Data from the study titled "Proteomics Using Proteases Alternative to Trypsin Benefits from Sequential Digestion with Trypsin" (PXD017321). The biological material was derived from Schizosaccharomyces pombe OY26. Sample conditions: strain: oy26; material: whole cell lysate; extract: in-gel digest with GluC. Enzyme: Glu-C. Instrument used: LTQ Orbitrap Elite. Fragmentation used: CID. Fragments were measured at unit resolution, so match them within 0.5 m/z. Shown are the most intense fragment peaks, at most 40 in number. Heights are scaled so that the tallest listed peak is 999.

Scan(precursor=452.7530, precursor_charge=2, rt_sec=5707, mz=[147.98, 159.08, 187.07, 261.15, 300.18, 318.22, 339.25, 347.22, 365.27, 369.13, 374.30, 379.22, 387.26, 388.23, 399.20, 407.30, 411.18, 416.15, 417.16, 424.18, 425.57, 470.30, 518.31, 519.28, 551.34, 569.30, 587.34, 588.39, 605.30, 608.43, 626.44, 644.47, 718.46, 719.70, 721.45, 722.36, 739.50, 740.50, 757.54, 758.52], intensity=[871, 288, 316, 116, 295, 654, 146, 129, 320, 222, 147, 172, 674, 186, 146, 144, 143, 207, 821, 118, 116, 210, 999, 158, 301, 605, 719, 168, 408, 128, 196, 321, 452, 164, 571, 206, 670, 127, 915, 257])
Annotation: [(147.98, "y(1)"), (159.08, "a(2)"), (187.07, "b(2)"), (261.15, "y(2)"), (300.18, "b(3)"), (318.22, "y(3)"), (387.26, "b(4)"), (388.23, "b(4) isotope"), (399.20, "y(4)-H2O"), (417.16, "y(4)"), (470.30, "b(5)-H2O"), (518.31, "y(5)"), (519.28, "y(5) isotope"), (587.34, "b(6)"), (588.39, "b(6) isotope"), (605.30, "y(6)"), (626.44, "b(7)-H2O"), (644.47, "b(7)"), (718.46, "y(7)"), (757.54, "b(8)"), (758.52, "b(8) isotope")]
Best match: SVLSTVGIE - 0.99
Modifications: none
Chemical formula: C39H69N9O15
Monoisotopic mass: 903.4913 Da
Precursor error: +0.1 ppm
Explained intensity: 66%
Backbone bonds with an ion: 7 of 8
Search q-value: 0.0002